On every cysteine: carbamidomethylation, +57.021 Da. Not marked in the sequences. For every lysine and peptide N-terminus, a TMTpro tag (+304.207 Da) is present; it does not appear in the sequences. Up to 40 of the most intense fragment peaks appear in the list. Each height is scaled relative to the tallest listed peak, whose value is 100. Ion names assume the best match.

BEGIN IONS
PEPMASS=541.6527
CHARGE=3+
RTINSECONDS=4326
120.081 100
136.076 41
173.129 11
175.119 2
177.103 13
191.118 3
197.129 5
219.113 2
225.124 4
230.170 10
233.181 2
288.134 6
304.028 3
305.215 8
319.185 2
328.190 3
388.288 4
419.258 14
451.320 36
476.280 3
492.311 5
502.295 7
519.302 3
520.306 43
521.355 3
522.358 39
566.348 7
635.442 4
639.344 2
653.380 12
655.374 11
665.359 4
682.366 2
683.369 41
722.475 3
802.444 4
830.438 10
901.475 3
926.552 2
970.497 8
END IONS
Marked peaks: 120.081 -> immonium F, 136.076 -> immonium Y, 191.118 -> int FA-CO, 219.113 -> int FA, 305.215 -> tag ion, 419.258 -> b1, 451.320 -> y1, 492.311 -> a2, 502.295 -> b2-H2O, 520.306 -> b2, 522.358 -> y2, 635.442 -> y3, 655.374 -> a3, 665.359 -> b3-H2O, 683.369 -> b3, 722.475 -> y4, 802.444 -> a4, 830.438 -> b4, 901.475 -> b5, 970.497 -> b6-H2O
What it could be:
1) NTYFASIAK (0.99)
Theoretical neutral mass: 1621.9325 Da
Precursor mass error: +2.3 ppm
Explained intensity: 80%
Bonds covered: 8 of 8
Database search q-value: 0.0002
Protein match: Medium-chain specific acyl-CoA dehydrogenase, mitochondrial (Acadm, P08503)
Residues: 350-358
Species: Rattus norvegicus
Precursor neutral mass: 1621.936 Da

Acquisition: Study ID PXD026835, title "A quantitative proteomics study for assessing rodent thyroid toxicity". Sample source (organism): Rattus norvegicus. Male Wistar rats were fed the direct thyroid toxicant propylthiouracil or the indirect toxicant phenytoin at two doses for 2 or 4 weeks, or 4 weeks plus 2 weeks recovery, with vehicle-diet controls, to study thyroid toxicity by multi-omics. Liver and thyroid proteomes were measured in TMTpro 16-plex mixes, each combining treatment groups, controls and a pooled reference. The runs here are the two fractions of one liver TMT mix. The sample: strain: Wistar (RjHan:WI), male; material: liver; fraction: 1. Proteolytic enzyme: trypsin. Fragmentation was carried out by HCD, with Q Exactive HF as the instrument.